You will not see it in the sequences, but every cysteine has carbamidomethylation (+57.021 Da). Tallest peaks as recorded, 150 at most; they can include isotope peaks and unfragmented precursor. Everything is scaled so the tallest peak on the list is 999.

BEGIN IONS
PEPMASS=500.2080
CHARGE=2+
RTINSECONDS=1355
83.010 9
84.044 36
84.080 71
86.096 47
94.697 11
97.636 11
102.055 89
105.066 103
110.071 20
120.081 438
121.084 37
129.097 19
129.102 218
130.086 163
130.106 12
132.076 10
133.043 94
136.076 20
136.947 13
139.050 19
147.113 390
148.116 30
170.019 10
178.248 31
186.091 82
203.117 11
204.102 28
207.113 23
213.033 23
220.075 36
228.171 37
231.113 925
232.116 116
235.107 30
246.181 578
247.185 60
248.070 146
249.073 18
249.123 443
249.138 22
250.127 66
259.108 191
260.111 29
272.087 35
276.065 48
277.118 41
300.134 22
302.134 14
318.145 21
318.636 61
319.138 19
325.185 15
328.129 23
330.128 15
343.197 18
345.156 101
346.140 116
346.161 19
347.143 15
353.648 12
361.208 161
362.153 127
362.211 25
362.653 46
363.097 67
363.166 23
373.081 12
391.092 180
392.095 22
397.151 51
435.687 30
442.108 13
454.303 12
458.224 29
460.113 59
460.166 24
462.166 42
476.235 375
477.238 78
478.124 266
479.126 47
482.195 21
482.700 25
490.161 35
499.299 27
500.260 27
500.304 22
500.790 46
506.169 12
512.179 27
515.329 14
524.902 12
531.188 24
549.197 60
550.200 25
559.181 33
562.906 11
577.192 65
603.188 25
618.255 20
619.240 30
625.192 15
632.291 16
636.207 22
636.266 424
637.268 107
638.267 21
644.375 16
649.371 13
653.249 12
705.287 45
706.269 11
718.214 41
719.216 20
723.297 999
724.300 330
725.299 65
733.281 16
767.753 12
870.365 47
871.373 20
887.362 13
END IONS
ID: EFSCDDVK 99%
Chemical formula: C41H62N10O17S; Calculated monoisotopic mass: 998.4015 Da; Intensity explained: 73%; Bond coverage: 7 of 7; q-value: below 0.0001; Neutral mass: 998.401 Da
Matched peaks: y6 (723.297), y2 (246.181), a2 (249.123), immonium F (120.081), y5 (636.266), y1 (147.113), y4 (476.235), y6 isotope (724.300), SCDD internal (478.124), y1-H2O (129.102), b2-H2O (259.108), CDD internal (391.092), y1-NH3 (130.086), y3 (361.208), SC internal (248.070), y6++ (362.153), b3-H2O (346.140), y5 isotope (637.268), immonium C(cam) (133.043), a1 (102.055), y4 isotope (477.238), immonium K-NH3 (84.080), SCD internal (363.097), a2 isotope (250.127), y6 2nd isotope (725.299), y5++ (318.636), y2 isotope (247.185), CD internal (276.065), y7 (870.365), SCDD internal isotope (479.126), y6++ isotope (362.653), y6-H2O (705.287), b2 (277.118), immonium F isotope (121.084), y2-H2O (228.171), immonium E-H2O (84.044), SC-CO internal (220.075), CDDV internal (490.161), y7++ (435.687), y5-NH3 (619.240), y1 isotope (148.116), FS internal (235.107), y4-H2O (458.224), b2-H2O isotope (260.111), y3 isotope (362.211), FS-CO internal (207.113), CDD internal isotope (392.095), y5 2nd isotope (638.267), y5-H2O (618.255), y7 isotope (871.373), y5++ isotope (319.138), y3-H2O (343.197), SC internal isotope (249.073), b3-H2O isotope (347.143), DDV internal (330.128), b4-H2O (506.169), y1-H2O isotope (130.106), y6-NH3 (706.269)

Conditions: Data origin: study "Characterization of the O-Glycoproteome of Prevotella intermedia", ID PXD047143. The sample was obtained from Prevotella intermedia ATCC 25611 = DSM 20706. Experimental condition: strain: ATCC 25611. Digestion protease: trypsin. The mass spectrometer was Orbitrap Fusion Lumos.